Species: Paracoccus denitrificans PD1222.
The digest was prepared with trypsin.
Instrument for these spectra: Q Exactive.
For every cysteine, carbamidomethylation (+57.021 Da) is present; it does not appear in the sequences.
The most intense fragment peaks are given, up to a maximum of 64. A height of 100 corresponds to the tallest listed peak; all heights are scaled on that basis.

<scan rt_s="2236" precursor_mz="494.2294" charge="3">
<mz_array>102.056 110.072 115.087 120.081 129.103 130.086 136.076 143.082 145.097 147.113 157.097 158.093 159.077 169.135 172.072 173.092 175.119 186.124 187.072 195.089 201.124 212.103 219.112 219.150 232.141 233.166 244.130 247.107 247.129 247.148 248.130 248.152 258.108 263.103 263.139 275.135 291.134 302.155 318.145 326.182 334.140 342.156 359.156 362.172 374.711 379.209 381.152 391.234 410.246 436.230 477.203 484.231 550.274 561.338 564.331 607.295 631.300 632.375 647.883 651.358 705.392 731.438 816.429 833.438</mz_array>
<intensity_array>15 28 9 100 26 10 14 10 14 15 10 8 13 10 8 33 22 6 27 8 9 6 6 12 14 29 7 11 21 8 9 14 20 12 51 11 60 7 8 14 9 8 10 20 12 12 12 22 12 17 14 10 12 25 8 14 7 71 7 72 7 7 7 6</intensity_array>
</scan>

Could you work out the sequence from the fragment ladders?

Precursor record: m/z 494.2294 | charge 3+ | neutral mass 1479.666 Da.

Stepping through the y ions from the C-terminus, beginning from water plus a proton (19.018):
y1 175.119: +156.101 = R
y2 232.141: +57.022 = G
y3 379.209: +147.068 = F
y4 436.230: +57.021 = G
y ion 550.274: +114.044 = a gap consistent with N, or G + G
y ion 607.295: +57.021 = G
Last y ion to MH+: 873.38 = a stretch that the mass alone does not identify

b ladder, read from the N-terminal end, beginning with a proton (1.007):
b ion 342.156: +341.149 = a stretch that the mass alone does not identify
b ion 484.231: +142.075 = a gap consistent with A + A
b ion 631.300: +147.069 = F

b 631.300 plus y 607.295 differs from the neutral mass plus two protons by 243.09 = a gap consistent with D + Q, or E + N, or G + W

Partial sequence: {341.149}{142.075}F{243.09}G{114.044}GFGR.

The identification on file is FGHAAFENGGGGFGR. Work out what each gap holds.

- FGH: calculated 341.149, observed 341.149
- AA: calculated 142.074, observed 142.075
- EN: calculated 243.086, observed 243.09
- GG: calculated 114.043, observed 114.044
Its calculated mass is 1479.664 Da, and the precursor gives 1479.666.

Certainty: confident
Annotation: 175.119 y(1) +R, 232.141 y(2) +G, 379.209 y(3) +F, 436.230 y(4) +G, 247.129 y(5)^2+ +G, 550.274 y(6) +G, 607.295 y(7) +G, 342.156 b(3) +FGH, 484.231 b(5) +AA, 631.300 b(6) +F, 158.093 y(1)-NH3, 172.072 internal GGG, 102.056 imm. E, 110.072 imm. H, 120.081 imm. F